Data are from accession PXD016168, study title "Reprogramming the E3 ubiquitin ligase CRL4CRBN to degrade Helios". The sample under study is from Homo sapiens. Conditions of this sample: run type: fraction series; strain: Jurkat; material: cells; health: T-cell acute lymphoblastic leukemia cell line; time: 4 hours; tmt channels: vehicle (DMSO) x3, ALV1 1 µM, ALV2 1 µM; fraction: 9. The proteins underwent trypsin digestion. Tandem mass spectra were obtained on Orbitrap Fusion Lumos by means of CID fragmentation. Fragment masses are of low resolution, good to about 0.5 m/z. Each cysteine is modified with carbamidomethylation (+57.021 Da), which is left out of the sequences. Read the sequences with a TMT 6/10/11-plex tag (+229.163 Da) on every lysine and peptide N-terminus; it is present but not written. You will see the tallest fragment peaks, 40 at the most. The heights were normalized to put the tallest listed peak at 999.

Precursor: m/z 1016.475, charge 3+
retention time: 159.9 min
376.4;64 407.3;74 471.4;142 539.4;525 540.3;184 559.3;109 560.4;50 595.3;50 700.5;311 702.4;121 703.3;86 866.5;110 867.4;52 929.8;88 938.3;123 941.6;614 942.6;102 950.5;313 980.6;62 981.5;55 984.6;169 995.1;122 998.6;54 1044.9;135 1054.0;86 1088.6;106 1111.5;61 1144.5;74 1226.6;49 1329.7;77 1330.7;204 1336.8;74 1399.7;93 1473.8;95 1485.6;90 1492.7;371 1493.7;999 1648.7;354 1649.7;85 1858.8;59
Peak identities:
376.4	y1
471.4	y6++
595.3	y8++
700.5	y10++
702.4	b4-H2O
867.4	b5
929.8	b14++
941.6	y6
942.6	y6 13C
980.6	b15++
1044.9	b16-H2O++
1054.0	b16++
1088.6	y7
1111.5	b7
1226.6	b8
1336.8	b21++
1399.7	y10
1485.6	b11
1648.7	b12
1649.7	b12 13C
1858.8	b14
Sequence: MTEEFDEDSGDYPLTM[Oxidation]PGPQWK [0.90]
PTMs: oxidation on M16 | Elemental formula: C129[13C]8H201N27[15N]2O45S2 | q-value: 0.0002 | Organism: Homo sapiens | Measured neutral mass: 3046.403 Da | Residues the ladder does not order: M1-F5, D6-E7, S9-D11, P13-L14, P17-W21